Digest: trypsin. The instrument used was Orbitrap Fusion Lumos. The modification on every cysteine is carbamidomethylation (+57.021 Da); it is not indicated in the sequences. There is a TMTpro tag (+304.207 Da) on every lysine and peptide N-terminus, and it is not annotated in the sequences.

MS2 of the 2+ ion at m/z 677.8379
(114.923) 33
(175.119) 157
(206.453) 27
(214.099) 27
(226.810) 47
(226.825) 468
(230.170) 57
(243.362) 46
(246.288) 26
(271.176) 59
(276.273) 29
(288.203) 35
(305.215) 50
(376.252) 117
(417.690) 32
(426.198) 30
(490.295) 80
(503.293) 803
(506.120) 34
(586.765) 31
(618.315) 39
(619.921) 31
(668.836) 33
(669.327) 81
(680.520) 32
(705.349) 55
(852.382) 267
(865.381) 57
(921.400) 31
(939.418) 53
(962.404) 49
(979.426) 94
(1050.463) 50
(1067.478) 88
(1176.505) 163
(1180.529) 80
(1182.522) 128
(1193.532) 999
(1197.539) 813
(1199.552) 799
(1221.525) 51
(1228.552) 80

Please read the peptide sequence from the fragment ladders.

Charge 2+ and m/z 677.8379 put the neutral mass of the precursor at 1353.661 Da.

y series, read from the C-terminus, starting from water plus a proton (19.018):
y1 175.119: +156.101 = R
y2 288.203: +113.084 = L/I
y4 503.293: +215.090 = possibly N + T, or Q + S (order not shown)
y5 618.315: +115.022 = D
y6 705.349: +87.034 = S
y7 865.381: +160.032 = C(+57.02)
y8 979.426: +114.045 = N
The whole peptide (MH+) lies 375.24 above the last y ion, matching A with the terminal +304.21

b series (read from the N-terminus; start 1.007, a proton):
b1 376.252: +375.245 = A with the terminal +304.21
b2 490.295: +114.043 = N
b? 852.382: +362.087 = an unassigned stretch
b? 939.418: +87.036 = S
b? 1067.478: +128.060 = Q
Last b -> MH+ - H2O (whole peptide): 269.18 = possibly L/I + R (order not shown)

So the match is ANCSDSQLR, and its mass works out to 1353.663 Da. The mass differences alone cannot distinguish L from I.

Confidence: high, 99%
Assignments: y1 at 175.119; y2 at 288.203; y4 at 503.293; y5 at 618.315; y6 at 705.349; y7 at 865.381; y8 at 979.426; b1 at 376.252; b2 at 490.295; b5 at 852.382; b6 at 939.418; b7 at 1067.478; y2-NH3 at 271.176; y8-NH3 at 962.404; b6-H2O at 921.400; prec-H2O 2+ at 668.836; prec-NH3 2+ at 669.327; whole tag at 305.215